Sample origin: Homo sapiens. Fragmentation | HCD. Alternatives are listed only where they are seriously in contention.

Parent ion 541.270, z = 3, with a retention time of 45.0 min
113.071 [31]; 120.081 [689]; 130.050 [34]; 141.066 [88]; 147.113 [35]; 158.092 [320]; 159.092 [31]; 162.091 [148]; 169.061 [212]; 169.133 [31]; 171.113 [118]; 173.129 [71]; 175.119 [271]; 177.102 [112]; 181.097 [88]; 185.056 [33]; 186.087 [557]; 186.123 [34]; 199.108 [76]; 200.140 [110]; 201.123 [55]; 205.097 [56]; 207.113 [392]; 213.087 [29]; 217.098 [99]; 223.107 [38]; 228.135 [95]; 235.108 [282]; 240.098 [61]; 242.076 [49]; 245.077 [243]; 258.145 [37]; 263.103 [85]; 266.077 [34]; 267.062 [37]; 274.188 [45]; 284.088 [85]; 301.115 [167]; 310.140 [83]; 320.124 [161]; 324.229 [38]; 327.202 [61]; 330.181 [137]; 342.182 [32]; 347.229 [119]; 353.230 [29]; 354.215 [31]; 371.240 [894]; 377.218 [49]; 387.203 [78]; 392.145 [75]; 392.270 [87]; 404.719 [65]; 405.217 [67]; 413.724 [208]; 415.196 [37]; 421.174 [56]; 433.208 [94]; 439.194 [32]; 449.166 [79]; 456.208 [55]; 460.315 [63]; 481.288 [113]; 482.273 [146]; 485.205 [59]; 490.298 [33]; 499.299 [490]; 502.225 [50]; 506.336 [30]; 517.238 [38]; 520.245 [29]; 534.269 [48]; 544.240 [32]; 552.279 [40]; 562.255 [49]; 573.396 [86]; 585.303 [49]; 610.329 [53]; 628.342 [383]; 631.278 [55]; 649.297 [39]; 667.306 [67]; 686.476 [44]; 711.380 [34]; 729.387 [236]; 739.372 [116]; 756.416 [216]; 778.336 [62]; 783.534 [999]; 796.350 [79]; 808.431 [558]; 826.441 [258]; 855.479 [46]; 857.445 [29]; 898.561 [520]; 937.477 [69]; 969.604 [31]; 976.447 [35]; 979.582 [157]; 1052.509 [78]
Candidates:
* FSLGFDEPTEQPVR [probable]
PTMs: none
Chemical formula: C73H108N18O24
Cleavages seen: 11 of 13
Protein: Jupiter microtubule associated homolog 1 (JPT1, Q9UK76)
Residues: 30-43
Residues the ladder does not order: F1-S2, L3-G4
Annotation: {"371.24": "y3", "120.08": "Imm-F", "808.43": "y7-H2O", "499.30": "y4", "207.11": "a2", "628.34": "y5", "158.09": "y1-NH3", "235.11": "b2", "175.12": "y1", "826.44": "y7", "245.08": "internal DE", "729.39": "y6", "413.72": "y7++", "320.12": "internal GFD", "482.27": "y4-NH3", "330.18": "b3-H2O", "171.11": "internal LG", "481.29": "y4-H2O", "177.10": "internal GF-CO", "217.10": "b2-H2O", "433.21": "internal LGFD", "181.10": "internal PT-H2O", "263.10": "internal FD", "796.35": "b7", "449.17": "internal GFDE", "1052.51": "y9-H2O", "387.20": "b4-H2O", "199.11": "internal PT", "392.15": "internal FDE", "173.13": "internal SL-CO", "937.48": "y8-H2O", "405.22": "b4", "667.31": "b6", "404.72": "y7-H2O++", "778.34": "b7-H2O", "205.10": "internal GF", "201.12": "internal SL", "456.21": "internal PTEQ", "610.33": "y5-H2O", "377.22": "a4", "534.27": "b5-H2O", "274.19": "y2", "552.28": "b5", "649.30": "b6-H2O", "258.15": "internal SLG", "976.45": "b9-H2O", "186.12": "y3++", "711.38": "y6-H2O", "354.22": "y3-NH3", "353.23": "y3-H2O"}